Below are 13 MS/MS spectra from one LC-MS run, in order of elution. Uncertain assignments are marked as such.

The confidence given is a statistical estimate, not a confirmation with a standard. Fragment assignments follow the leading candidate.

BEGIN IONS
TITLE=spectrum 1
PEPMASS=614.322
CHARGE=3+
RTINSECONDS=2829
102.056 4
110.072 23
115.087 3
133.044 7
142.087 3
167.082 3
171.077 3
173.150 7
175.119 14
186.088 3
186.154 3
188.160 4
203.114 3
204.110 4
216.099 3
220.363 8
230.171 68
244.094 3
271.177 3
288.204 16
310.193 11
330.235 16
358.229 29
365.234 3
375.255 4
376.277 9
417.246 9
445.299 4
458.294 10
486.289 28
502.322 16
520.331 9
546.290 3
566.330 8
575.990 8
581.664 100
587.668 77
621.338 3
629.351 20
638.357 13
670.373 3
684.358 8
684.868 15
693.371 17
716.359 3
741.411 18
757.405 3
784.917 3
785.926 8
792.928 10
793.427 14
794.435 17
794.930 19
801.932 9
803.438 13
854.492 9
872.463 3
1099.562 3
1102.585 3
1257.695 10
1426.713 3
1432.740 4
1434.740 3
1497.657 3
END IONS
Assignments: 376.277 (y1 +K(tmt)), 358.229 (b1 +(tmt)-Q), 486.289 (b2 +Q), 670.373 (b4 +PS), 741.411 (b5 +A), 854.492 (b6 +L), 621.338 (b9^2 +C(cam)AR), 445.299 (y2-H3PO4), 502.322 (y3-H3PO4), 365.234 (y5-H3PO4^2), 1257.695 (y10-H3PO4), 629.351 (y10-H3PO4^2), 684.358 (b11-H3PO4^2), 330.235 (a1), 458.294 (a2), 581.664 (parent-H3PO4^3), 133.044 (immonium C(cam)), 230.171 (intact tag)
Top candidate: (tmt)-QQPSALC(cam)ARGS(ph)K(tmt) (prob. 99%)
Bond coverage: 7 of 11
Organism: Mus musculus
Order taken from the database: P3-S4, C7-R9, G10-S11

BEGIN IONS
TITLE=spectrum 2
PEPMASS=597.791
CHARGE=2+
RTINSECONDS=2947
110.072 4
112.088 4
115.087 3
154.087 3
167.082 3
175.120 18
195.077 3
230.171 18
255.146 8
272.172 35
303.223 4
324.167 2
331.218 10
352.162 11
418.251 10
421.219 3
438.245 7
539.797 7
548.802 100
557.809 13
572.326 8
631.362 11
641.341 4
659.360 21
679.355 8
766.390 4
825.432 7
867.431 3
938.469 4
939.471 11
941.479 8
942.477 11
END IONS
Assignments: 175.120 (y1 +R), 272.172 (y2 +P), 331.218 (b1 +(tmt)-T), 418.251 (b2 +S), 572.326 (b4 +PG), 659.360 (b5 +S), 255.146 (y2-NH3), 438.245 (y4-H3PO4), 679.355 (y7-H3PO4), 766.390 (y8-H3PO4), 641.341 (b5-H2O), 825.432 (b7-H3PO4), 303.223 (a1), 631.362 (a5), 548.802 (parent-H3PO4^2), 112.088 (immonium R-NH3), 230.171 (intact tag)
Top candidate: (tmt)-TSPGSPS(ph)PR (prob. 98%)
Bond coverage: 6 of 8
Organism: Mus musculus
Order taken from the database: P3-G4, P6-S7

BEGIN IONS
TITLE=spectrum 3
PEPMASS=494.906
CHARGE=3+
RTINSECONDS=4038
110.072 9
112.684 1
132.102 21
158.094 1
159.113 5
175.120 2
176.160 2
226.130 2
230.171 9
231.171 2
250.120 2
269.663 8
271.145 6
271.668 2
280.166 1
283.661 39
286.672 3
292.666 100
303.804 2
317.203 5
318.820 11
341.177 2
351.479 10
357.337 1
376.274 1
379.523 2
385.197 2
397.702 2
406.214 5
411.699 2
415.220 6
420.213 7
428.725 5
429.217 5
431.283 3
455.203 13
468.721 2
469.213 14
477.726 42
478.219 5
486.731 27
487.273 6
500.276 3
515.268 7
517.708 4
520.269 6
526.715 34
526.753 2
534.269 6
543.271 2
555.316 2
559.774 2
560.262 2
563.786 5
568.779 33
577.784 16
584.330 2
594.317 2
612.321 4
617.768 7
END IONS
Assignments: 132.102 (y1 +L), 231.171 (y2 +V), 431.283 (y4 +LS), 317.203 (b1 +(tmt)-S), 526.715 (b6^2), 271.668 (b3-H3PO4^2), 420.213 (b5-H3PO4^2), 477.726 (b6-H3PO4^2), 517.708 (b6-H2O^2), 534.269 (b7-H3PO4^2), 577.784 (b8-H3PO4^2), 617.768 (b8-H2O^2), 415.220 (int(DLSV)), 110.072 (immonium H), 230.171 (intact tag)
Top candidate: (tmt)-SRS(ph)C(cam)HDLSVL (prob. 90%); alternatively (tmt)-S(ph)RSC(cam)HDLSVL (prob. 5%)
The site of the modification is ambiguous.
Bond coverage: 4 of 9
Organism: Mus musculus
Order taken from the database: R2-D6, L7-S8

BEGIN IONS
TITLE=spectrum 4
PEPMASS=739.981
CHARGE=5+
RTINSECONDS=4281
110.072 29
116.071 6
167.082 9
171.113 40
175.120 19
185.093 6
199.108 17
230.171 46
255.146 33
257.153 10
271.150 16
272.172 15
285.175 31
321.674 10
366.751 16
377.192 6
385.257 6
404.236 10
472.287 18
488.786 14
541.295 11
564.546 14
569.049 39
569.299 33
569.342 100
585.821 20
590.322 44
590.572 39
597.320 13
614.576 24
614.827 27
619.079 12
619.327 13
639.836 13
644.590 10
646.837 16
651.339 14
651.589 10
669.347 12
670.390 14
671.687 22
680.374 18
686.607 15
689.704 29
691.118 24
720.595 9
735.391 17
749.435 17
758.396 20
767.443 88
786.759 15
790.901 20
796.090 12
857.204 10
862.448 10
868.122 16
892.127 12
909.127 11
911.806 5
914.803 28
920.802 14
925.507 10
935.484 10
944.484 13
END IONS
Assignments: 175.120 (y1 +R), 272.172 (y2 +P), 385.257 (y3 +L), 472.287 (y4 +S), 569.342 (y5 +P), 285.175 (y5^2), 670.390 (y6 +T), 767.443 (y7 +P), 925.507 (y9 +SA), 404.236 (b2 +(tmt)-SS), 541.295 (b3 +H), 271.150 (b3^2), 321.674 (b4^2 +T), 790.901 (b13^2), 689.704 (b15^3 +K(tmt)E), 735.391 (b16^3 +H), 255.146 (y2-NH3), 749.435 (y7-H2O), 377.192 (b5-H2O^2), 167.082 (int(PS-H2O)), 171.113 (int(PT-CO)), 185.093 (int(PS)), 199.108 (int(PT)), 110.072 (immonium H), 230.171 (intact tag)
Top candidate: (tmt)-SSHTEEGVRPGVDK(tmt)EHS(ph)ISEASAPTPSLPR (prob. 40%); alternatively (tmt)-SSHTEEGVRPGVDK(tmt)EHSIS(ph)EASAPTPSLPR (prob. 30%); alternatively (tmt)-SSHT(ph)EEGVRPGVDK(tmt)EHSISEASAPTPSLPR (prob. 15%)
The site of the modification is ambiguous.
Organism: Mus musculus

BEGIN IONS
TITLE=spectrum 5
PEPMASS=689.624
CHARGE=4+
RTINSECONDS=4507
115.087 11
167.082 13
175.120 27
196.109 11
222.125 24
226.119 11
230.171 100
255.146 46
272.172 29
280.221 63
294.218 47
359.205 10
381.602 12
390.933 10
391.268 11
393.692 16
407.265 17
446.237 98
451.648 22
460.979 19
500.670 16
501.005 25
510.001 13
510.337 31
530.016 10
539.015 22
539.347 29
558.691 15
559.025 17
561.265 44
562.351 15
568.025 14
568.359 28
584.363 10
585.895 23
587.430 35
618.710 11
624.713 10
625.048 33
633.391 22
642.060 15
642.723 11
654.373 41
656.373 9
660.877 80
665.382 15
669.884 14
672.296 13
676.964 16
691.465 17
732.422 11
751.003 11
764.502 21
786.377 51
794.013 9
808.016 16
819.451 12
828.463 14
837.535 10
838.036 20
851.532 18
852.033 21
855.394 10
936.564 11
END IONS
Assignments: 175.120 (y1 +R), 272.172 (y2 +P), 359.205 (y3 +S), 446.237 (y4 +S), 561.265 (y5 +D), 786.377 (y7 +PQ), 393.692 (y7^2), 587.430 (b1 +(tmt)-K(tmt)), 294.218 (b1^2), 407.265 (b3^2 +PE), 585.895 (b4^2 +K(tmt)), 390.933 (b4^3), 460.979 (b6^3 +PL), 764.502 (b7^2 +F), 510.001 (b7^3), 808.016 (b8^2 +S), 539.015 (b8^3), 851.532 (b9^2 +S), 568.025 (b9^3), 255.146 (y2-NH3), 672.296 (y6-NH3), 855.394 (y8-H3PO4), 936.564 (b11-H3PO4^2), 226.119 (int(PQ)), 584.363 (int(PEK(tmt))), 230.171 (intact tag), 391.268 (b4^3 13C), 539.347 (b8^3 13C), 568.359 (b9^3 13C), 852.033 (b9^2 13C)
Top candidate: (tmt)-K(tmt)PEK(tmt)PLFSSTS(ph)PQDSSPR (prob. 95%)
Bond coverage: 13 of 17
Order taken from the database: P2-E3, P5-L6, T10-S11, P12-Q13

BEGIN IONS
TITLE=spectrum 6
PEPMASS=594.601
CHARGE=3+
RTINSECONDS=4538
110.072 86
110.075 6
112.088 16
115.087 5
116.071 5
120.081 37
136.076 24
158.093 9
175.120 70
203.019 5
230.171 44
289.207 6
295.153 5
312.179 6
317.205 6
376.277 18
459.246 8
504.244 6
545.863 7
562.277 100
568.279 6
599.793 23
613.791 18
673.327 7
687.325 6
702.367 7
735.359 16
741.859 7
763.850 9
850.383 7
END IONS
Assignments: 175.120 (y1 +R), 312.179 (y2 +H), 459.246 (y3 +F), 735.359 (y5 +FE), 850.383 (y6 +D), 317.205 (b1 +(tmt)-S), 158.093 (y1-NH3), 295.153 (y2-NH3), 289.207 (a1), 110.072 (immonium H), 112.088 (immonium R-NH3), 120.081 (immonium F), 136.076 (immonium Y), 230.171 (intact tag)
Top candidate: (tmt)-SYS(ph)ERDFEFHR (prob. 55%); alternatively (tmt)-SY(ph)SERDFEFHR (prob. 35%); alternatively (tmt)-S(ph)YSERDFEFHR (prob. 10%)
The site of the modification is ambiguous.
Organism: Mus musculus

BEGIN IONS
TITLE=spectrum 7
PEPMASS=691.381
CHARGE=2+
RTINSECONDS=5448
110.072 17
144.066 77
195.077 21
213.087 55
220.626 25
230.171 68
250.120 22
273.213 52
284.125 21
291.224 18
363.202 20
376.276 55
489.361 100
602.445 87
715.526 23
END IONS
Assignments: 376.276 (y1 +K(tmt)), 489.361 (y2 +L), 602.445 (y3 +I), 715.526 (y4 +I), 144.066 (b1 +(ac)-T), 213.087 (b2-H2O), 284.125 (b3-H2O), 230.171 (intact tag)
Top candidate: (ac)-TSATS(ph)PIILK(tmt) (prob. 65%); alternatively (ac)-TS(ph)ATSPIILK(tmt) (prob. 20%); alternatively (ac)-TSAT(ph)SPIILK(tmt) (prob. 10%); alternatively (ac)-T(ph)SATSPIILK(tmt) (prob. 5%)
The site of the modification is ambiguous.
Organism: Mus musculus

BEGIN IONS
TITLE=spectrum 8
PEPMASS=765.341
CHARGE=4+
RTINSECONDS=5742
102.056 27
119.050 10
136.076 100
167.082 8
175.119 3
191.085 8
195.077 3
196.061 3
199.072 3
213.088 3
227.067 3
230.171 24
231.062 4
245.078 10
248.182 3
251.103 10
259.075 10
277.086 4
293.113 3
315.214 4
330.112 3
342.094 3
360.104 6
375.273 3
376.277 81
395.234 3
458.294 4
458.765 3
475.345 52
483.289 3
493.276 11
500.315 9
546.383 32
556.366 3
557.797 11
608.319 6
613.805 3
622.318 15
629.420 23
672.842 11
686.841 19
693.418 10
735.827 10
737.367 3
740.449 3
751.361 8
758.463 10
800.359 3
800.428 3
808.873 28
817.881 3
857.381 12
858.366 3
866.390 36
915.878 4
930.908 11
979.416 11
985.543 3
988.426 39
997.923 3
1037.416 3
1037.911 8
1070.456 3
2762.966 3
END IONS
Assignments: 376.277 (y1 +K(tmt)), 475.345 (y2 +V), 546.383 (y3 +A), 693.418 (y4 +M(ox)), 500.315 (b2 +(tmt)-NR), 458.765 (b6^2), 735.827 (b10^2), 1037.416 (b15^2), 629.420 (y4-CH4SO), 758.463 (y5-CH4SO), 979.416 (y14-H2O^2), 483.289 (b2-NH3), 800.428 (b5-NH3), 985.543 (b7-H3PO4), 493.276 (b7-H3PO4^2), 557.797 (b8-H3PO4^2), 622.318 (b9-H3PO4^2), 686.841 (b10-H3PO4^2), 751.361 (b11-H3PO4^2), 808.873 (b12-H3PO4^2), 866.390 (b13-H3PO4^2), 930.908 (b14-H3PO4^2), 227.067 (int(ED-H2O)), 231.062 (int(DD)), 245.078 (int(ED)), 259.075 (int(EM(ox)-H2O)), 277.086 (int(EM(ox))), 293.113 (int(YE)), 342.094 (int(EDD-H2O)), 360.104 (int(EDD)), 102.056 (immonium E), 136.076 (immonium Y), 230.171 (intact tag), 1037.911 (b15^2 13C)
Top candidate: (tmt)-NRPGYVS(ph)EEEEDDEDYEM(ox)AVK(tmt) (prob. 99%)
Bond coverage: 8 of 20
Organism: Mus musculus
Order taken from the database: N1-R2, P3-V6, S7-E10, E11-D15, Y16-E17

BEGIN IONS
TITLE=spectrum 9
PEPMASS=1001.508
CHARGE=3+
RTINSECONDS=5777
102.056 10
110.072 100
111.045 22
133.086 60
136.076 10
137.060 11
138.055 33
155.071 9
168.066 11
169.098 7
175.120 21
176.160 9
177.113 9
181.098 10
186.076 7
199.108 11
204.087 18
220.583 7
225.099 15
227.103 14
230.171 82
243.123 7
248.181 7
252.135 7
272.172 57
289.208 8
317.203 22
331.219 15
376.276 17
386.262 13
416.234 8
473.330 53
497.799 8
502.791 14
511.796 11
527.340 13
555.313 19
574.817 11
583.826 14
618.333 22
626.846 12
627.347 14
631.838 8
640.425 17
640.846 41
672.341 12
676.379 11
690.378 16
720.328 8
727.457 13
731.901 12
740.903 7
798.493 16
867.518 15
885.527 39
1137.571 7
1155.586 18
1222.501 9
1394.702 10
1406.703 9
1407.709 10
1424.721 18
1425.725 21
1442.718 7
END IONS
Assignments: 175.120 (y1 +R), 272.172 (y2 +P), 317.203 (b1 +(tmt)-S), 527.340 (b3 +PL), 640.425 (b4 +L), 727.457 (b5 +S), 798.493 (b6 +A), 885.527 (b7 +S), 511.796 (b8^2 +H), 555.313 (b9^2 +S), 583.826 (b10^2 +G), 640.846 (b11^2 +N), 690.378 (b12^2 +V), 740.903 (b13^2 +T), 1155.586 (y10-H3PO4), 1424.721 (y13-H3PO4), 867.518 (b7-H2O), 502.791 (b8-H2O^2), 574.817 (b10-H2O^2), 631.838 (b11-H2O^2), 731.901 (b13-H2O^2), 289.208 (a1), 386.262 (a2), 169.098 (int(AP)), 181.098 (int(TP-H2O)), 199.108 (int(TP)), 225.099 (int(SH)), 102.056 (immonium E), 110.072 (immonium H), 136.076 (immonium Y), 230.171 (intact tag), 1425.725 (y13-H3PO4 13C)
Top candidate: (tmt)-SPLLSASHSGNVTPTAPPYLQESS(ph)PR (prob. 85%); alternatively (tmt)-SPLLSASHSGNVTPTAPPYLQES(ph)SPR (prob. 15%)
The site of the modification is ambiguous.
Bond coverage: 14 of 25
Organism: Mus musculus
Order taken from the database: P2-L3, P14-S24

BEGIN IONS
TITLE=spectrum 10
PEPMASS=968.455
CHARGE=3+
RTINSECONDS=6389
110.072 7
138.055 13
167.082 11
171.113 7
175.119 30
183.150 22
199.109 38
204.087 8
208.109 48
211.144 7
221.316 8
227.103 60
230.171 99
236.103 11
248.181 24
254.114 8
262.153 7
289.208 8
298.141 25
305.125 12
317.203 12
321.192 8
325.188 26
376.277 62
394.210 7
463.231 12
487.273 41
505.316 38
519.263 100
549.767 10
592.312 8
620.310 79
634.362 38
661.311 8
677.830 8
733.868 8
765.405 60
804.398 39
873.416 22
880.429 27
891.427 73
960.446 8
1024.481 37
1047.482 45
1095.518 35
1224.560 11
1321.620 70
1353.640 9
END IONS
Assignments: 376.277 (y1 +K(tmt)), 505.316 (y2 +E), 634.362 (y3 +E), 765.405 (y4 +M), 880.429 (y5 +D), 1024.481 (y7 +GS), 1095.518 (y8 +A), 1224.560 (y9 +E), 1321.620 (y10 +P), 661.311 (y10^2), 317.203 (b1 +(tmt)-S), 519.263 (b3 +SD), 620.310 (b4 +T), 804.398 (b6 +PS), 891.427 (b7 +S), 873.416 (b7-H2O), 960.446 (b8-H2O), 1047.482 (b9-H3PO4), 289.208 (a1), 592.312 (a4), 171.113 (int(TP-CO)), 183.150 (int(PL-CO)), 199.109 (int(TP)), 211.144 (int(PL)), 227.103 (int(PE)), 298.141 (int(PEA)), 325.188 (int(PLN)), 230.171 (intact tag)
Top candidate: (tmt)-SSDTPSSSS(ph)PLNLPEAGSDMEEK(tmt) (prob. 85%); alternatively (tmt)-SSDTPSSS(ph)SPLNLPEAGSDMEEK(tmt) (prob. 15%)
The site of the modification is ambiguous.
Bond coverage: 14 of 22
Organism: Mus musculus
Order taken from the database: S2-D3, P5-S6, S8-L13, G17-S18

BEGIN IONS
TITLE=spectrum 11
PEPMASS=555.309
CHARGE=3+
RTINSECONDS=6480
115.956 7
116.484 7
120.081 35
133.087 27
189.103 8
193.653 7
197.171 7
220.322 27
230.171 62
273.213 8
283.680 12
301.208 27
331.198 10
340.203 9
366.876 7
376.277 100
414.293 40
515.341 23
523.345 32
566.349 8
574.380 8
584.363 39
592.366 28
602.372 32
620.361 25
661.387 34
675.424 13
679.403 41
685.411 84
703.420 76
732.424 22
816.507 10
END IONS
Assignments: 376.277 (y1 +K(tmt)), 523.345 (y2 +F), 301.208 (b1 +(tmt)-A), 414.293 (b2 +I), 515.341 (b3 +T), 602.372 (b4 +S), 703.420 (b5 +T), 816.507 (b6 +L), 592.366 (y3-H3PO4), 679.403 (y4-H3PO4), 340.203 (y4-H3PO4^2), 584.363 (b4-H2O), 685.411 (b5-H2O), 273.213 (a1), 574.380 (a4), 675.424 (a5), 120.081 (immonium F), 230.171 (intact tag)
Top candidate: (tmt)-AITSTLASS(ph)FK(tmt) (prob. 90%); alternatively (tmt)-AITSTLAS(ph)SFK(tmt) (prob. 10%)
The site of the modification is ambiguous.
Bond coverage: 8 of 10
Organism: Mus musculus
Order taken from the database: A7-S9

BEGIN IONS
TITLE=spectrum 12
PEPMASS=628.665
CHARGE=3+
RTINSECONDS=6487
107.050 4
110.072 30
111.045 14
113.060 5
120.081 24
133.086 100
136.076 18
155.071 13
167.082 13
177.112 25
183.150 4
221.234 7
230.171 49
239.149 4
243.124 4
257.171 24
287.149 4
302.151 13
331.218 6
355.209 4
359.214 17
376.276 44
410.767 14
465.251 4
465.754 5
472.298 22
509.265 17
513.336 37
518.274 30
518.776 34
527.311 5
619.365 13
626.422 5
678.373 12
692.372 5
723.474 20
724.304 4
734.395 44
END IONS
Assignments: 376.276 (y1 +K(tmt)), 513.336 (y2 +H), 257.171 (y2^2), 626.422 (y3 +L), 723.474 (y4 +P), 410.767 (y5^2 +P), 359.214 (b1 +(tmt)-E), 472.298 (b2 +L), 619.365 (b3 +F), 734.395 (b4 +D), 331.218 (a1), 110.072 (immonium H), 120.081 (immonium F), 136.076 (immonium Y), 230.171 (intact tag)
Top candidate: (tmt)-ELFDYS(ph)PPLHK(tmt) (prob. 80%); alternatively (tmt)-ELFDY(ph)SPPLHK(tmt) (prob. 15%)
The site of the modification is ambiguous.
Organism: Mus musculus

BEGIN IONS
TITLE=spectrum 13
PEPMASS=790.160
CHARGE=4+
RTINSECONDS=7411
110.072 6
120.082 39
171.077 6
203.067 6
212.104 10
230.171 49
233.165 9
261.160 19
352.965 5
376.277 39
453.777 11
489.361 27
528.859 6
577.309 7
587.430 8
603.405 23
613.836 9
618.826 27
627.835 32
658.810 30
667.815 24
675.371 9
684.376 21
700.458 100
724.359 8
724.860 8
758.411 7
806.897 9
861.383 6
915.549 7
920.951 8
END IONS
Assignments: 376.277 (y1 +K(tmt)), 489.361 (y2 +L), 603.405 (y3 +N), 700.458 (y4 +P), 915.549 (y6 +SQ), 587.430 (b1 +(tmt)-K(tmt)), 806.897 (b9^2), 920.951 (b11^2 +LD), 453.777 (b4-H3PO4^2), 577.309 (b6-H3PO4^2), 627.835 (b7-H3PO4^2), 667.815 (b7-H2O^2), 684.376 (b8-H3PO4^2), 724.359 (b8-H2O^2), 203.067 (int(DS)), 212.104 (int(PN)), 233.165 (int(IF-CO)), 261.160 (int(IF)), 120.082 (immonium F), 230.171 (intact tag), 724.860 (b8-H2O^2 13C)
Top candidate: (tmt)-K(tmt)YS(ph)SC(cam)STIFLDDSTVSQPNLK(tmt) (prob. 50%); alternatively (tmt)-K(tmt)YSS(ph)C(cam)STIFLDDSTVSQPNLK(tmt) (prob. 45%); alternatively (tmt)-K(tmt)YSSC(cam)S(ph)TIFLDDSTVSQPNLK(tmt) (prob. 5%)
The site of the modification is ambiguous.
Organism: Mus musculus

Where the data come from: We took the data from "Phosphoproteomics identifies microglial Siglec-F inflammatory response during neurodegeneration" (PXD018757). The sample under study is from Mus musculus. Urea lysis, trypsin digestion, TMT 6/10-plex labelling, pTyr IP plus IMAC, pSer/pThr motif IP, high-pH fractionation, Fe-NTA; nanoLC-MS/MS on Q Exactive Plus/HF-X Orbitrap, HCD. Sample conditions: method: TMT labelled, phosphopeptide enrichment, LC-MS/MS. The protease used was trypsin. Spectra were acquired by HCD fragmentation.